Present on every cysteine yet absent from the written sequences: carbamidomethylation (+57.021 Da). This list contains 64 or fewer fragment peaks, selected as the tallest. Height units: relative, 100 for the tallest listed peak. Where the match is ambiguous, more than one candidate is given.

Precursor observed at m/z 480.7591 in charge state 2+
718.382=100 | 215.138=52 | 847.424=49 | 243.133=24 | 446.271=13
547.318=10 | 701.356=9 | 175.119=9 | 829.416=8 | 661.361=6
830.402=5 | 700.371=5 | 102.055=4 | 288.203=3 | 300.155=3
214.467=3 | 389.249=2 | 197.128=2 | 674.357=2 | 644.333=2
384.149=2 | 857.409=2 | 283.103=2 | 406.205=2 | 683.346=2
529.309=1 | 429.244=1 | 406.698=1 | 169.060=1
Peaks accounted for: y1 (175.119), y2 (288.203), y3 (389.249), y4 (446.271), y5 (547.318), y6 (661.361), y7 (718.382), y8 (847.424), b2 (243.133), b3 (300.155), y4-NH3 (429.244), y5-H2O (529.309), y6-NH3 (644.333), y7-H2O (700.371), y7-NH3 (701.356), y8-H2O (829.416), y8-NH3 (830.402), a2 (215.138), immonium E (102.055)
Interpretation: IEGNTGTIR
Confidence in the match: 0.99
Monoisotopic mass: 959.5036 Da
Intensity explained: 95%
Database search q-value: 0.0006
From protein: Uncharacterized protein (AWC38_SpisGene4292, A0A2B4SPA7)
Residues: 51-59
Taxon: Stylophora pistillata
Neutral mass: 959.504 Da
Order not shown by the fragments: none

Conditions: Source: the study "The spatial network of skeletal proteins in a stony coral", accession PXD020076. The sample originates from Stylophora pistillata. Conditions of this sample: material: skeleton (cleaned skeletal powder); treatment: BS3 cross-linking; extract: EDTA-soluble skeletal organic matrix. The protein sample was treated with trypsin for digestion. The spectra were recorded on Q Exactive HF.